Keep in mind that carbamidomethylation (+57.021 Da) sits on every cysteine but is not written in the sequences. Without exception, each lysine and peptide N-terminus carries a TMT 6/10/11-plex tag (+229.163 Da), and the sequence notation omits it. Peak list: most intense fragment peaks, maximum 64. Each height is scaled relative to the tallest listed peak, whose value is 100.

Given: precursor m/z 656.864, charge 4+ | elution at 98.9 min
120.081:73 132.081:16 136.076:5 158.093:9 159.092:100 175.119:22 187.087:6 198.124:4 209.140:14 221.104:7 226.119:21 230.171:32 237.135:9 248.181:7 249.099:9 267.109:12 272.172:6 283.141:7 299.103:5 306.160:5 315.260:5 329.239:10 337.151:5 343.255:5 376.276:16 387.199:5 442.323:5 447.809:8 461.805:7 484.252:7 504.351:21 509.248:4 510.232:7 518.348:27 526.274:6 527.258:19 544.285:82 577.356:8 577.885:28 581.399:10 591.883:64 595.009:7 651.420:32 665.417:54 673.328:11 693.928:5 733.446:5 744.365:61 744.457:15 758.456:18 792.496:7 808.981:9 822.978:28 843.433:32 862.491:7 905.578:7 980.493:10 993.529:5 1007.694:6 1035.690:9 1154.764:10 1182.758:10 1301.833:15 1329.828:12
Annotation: {"F immonium": 120.081, "y_1-NH3": 158.093, "W immonium": 159.092, "y_1": 175.119, "PQ-CO internal": 198.124, "HV-CO internal": 209.140, "PQ internal": 226.119, "tag ion": 230.171, "HV internal": 237.135, "EH-H2O internal": 249.099, "EH internal": 267.109, "PQG internal": 283.141, "b_1": 329.239, "b_2": 442.323, "b_7²⁺": 461.805, "b_8²⁺": 518.348, "y_5-H2O": 526.274, "y_5-NH3": 527.258, "y_5": 544.285, "b_3-NH3": 581.399, "b_9²⁺": 591.883, "b_10²⁺": 665.417, "y_6": 673.328, "y_7": 744.365, "b_11²⁺": 758.456, "b_6-NH3": 792.496, "b_12²⁺": 822.978, "y_8": 843.433, "b_7-NH3": 905.578, "y_9": 980.493, "a_8": 1007.694, "b_8": 1035.690, "a_9": 1154.764, "b_9": 1182.758, "a_10": 1301.833, "b_10": 1329.828}
Assignment: VLRPGGLLFFWEHVAEPQGSR
Estimated probability: 99%
PTMs: only the fixed ones
Matched intensity: 76%
From protein: Thiol S-methyltransferase TMT1B (Tmt1b, Q9DD20)
Protein's organism: Mus musculus

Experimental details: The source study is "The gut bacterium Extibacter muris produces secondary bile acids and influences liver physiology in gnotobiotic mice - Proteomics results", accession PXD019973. The sample is from Mus musculus. The sample: material: liver. For digestion, trypsin was used. The instrument in this experiment was Q Exactive HF.